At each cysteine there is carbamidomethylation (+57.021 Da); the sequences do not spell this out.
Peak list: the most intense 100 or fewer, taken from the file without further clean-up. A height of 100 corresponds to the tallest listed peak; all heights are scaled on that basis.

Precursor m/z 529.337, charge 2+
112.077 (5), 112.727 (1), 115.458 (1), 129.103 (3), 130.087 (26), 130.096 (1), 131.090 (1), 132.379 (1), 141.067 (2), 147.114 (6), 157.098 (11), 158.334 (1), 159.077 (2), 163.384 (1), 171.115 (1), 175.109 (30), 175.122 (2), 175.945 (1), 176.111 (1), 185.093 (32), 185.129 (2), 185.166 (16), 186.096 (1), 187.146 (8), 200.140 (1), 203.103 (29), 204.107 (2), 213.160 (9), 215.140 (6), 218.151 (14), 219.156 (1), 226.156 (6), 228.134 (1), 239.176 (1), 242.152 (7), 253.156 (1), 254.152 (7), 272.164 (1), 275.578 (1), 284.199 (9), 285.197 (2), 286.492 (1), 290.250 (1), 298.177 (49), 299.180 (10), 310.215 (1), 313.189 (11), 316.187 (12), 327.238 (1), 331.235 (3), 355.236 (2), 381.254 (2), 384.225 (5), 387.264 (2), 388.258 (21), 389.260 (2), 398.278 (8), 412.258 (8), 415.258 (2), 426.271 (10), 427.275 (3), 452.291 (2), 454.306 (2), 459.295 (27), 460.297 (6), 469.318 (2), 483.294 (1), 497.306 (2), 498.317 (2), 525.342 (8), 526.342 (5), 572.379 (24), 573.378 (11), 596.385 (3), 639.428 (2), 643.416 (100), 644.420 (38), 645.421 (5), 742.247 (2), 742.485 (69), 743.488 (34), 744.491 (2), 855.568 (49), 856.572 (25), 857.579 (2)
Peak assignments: {"643.416": "y7", "742.485": "y8", "298.177": "b3-H2O", "855.568": "y9", "644.420": "y7 isotope", "743.488": "y8 isotope", "185.093": "b2-H2O", "175.109": "a2", "203.103": "b2", "459.295": "y5", "130.087": "y1-NH3", "856.572": "y9 isotope", "572.379": "y6", "388.258": "y4", "185.166": "int. LV-CO", "218.151": "y2", "316.187": "b3", "573.378": "y6 isotope", "313.189": "int. ALAG", "299.180": "b3-H2O isotope", "213.160": "int. LV", "284.199": "int. LVA", "187.146": "int. TL-CO", "242.152": "int. LAG", "147.114": "y1", "460.297": "y5 isotope", "215.140": "int. TL", "645.421": "y7 2nd isotope", "331.235": "y3", "129.103": "y1-H2O", "355.236": "int. VALA", "744.491": "y8 2nd isotope", "857.579": "y9 2nd isotope", "387.264": "a4", "415.258": "b4", "185.129": "int. AL", "204.107": "b2 isotope", "389.260": "y4 isotope", "131.090": "y1-NH3 isotope", "200.140": "y2-H2O", "176.111": "a2 isotope", "186.096": "b2-H2O isotope", "171.115": "int. VA", "219.156": "y2 isotope"}
ID: TTLVALAGLAK [99%]
Mods: none | Backbone bonds with an ion: 9 of 10 | Protein match: Calponin-3 (CNN3, Q15417) | Precursor neutral mass: 1056.659 Da

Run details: The sample material stems from Homo sapiens. Precursors were fragmented using HCD.